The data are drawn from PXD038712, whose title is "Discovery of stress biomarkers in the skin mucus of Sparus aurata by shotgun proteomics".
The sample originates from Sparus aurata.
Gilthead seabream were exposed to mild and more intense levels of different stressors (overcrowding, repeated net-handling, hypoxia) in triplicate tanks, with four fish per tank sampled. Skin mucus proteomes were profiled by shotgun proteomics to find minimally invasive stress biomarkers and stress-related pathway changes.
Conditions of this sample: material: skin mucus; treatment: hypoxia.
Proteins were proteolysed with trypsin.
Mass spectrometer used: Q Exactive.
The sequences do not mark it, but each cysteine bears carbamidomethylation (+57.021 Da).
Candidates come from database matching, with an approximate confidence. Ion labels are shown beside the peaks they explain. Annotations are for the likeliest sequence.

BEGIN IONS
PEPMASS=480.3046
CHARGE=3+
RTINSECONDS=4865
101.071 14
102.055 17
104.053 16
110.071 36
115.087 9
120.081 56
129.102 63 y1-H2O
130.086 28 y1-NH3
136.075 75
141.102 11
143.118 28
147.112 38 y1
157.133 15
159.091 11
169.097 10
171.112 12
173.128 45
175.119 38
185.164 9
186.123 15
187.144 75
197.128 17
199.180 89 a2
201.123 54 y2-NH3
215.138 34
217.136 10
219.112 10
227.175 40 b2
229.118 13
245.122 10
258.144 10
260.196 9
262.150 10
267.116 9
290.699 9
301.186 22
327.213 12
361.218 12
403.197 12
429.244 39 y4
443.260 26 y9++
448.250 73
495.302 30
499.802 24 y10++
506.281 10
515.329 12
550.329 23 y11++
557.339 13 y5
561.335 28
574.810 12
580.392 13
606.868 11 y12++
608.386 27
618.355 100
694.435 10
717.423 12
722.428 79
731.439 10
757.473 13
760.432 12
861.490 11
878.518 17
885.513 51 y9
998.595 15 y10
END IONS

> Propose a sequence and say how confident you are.
LLITIGGTIKPNAK
Confidence: 99%
Other possibilities: none

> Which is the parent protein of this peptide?
Galectin (LOC115597236, A0A671TPT3), residues 162 to 175; the same sequence is also encoded elsewhere (other genes: 1).

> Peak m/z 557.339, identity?
m/z 557.339 is identified as y5, representing the last 5 residues (KPNAK), charge 1+.